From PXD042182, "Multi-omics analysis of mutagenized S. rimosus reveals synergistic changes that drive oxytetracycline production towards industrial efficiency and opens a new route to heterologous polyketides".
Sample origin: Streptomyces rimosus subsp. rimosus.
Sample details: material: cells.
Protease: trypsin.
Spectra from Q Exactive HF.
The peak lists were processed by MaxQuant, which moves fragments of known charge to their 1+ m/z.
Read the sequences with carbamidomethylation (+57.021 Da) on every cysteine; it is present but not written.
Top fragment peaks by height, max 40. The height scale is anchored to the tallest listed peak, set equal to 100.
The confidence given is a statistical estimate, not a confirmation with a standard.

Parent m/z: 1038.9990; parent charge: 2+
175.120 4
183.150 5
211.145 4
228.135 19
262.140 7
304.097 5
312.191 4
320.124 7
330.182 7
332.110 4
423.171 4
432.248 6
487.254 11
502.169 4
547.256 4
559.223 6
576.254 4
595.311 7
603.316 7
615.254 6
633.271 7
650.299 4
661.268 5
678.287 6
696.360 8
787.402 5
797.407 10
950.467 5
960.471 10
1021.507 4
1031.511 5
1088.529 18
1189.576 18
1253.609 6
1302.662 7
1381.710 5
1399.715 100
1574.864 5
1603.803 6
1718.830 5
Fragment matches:
| m/z | ion |
|---|---|
| 262.140 | y2 |
| 432.248 | y4 |
| 595.311 | y5 |
| 696.360 | y6 |
| 797.407 | y7 |
| 960.471 | y8 |
| 1031.511 | y9 |
| 1088.529 | y10 |
| 1189.576 | y11 |
| 1302.662 | y12 |
| 1399.715 | y13 |
| 1603.803 | y15 |
| 1718.830 | y16 |
| 228.135 | b2 |
| 678.287 | b6 |
| 1381.710 | y13-H2O |
| 661.268 | b6-NH3 |
| 650.299 | a6 |
| 183.150 | int(PL-CO) |
| 211.145 | int(PL) |
| 304.097 | int(MDG) |
| 312.191 | int(PLT) |
| 320.124 | int(DGF) |
| 603.316 | int(PLTGAY) |
Likeliest peptide: LNMDGFPLTGAYTTYAVDK (0.99)
PTMs: none; Precursor mass error: -1.9 ppm; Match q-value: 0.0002; Measured neutral mass: 2075.983 Da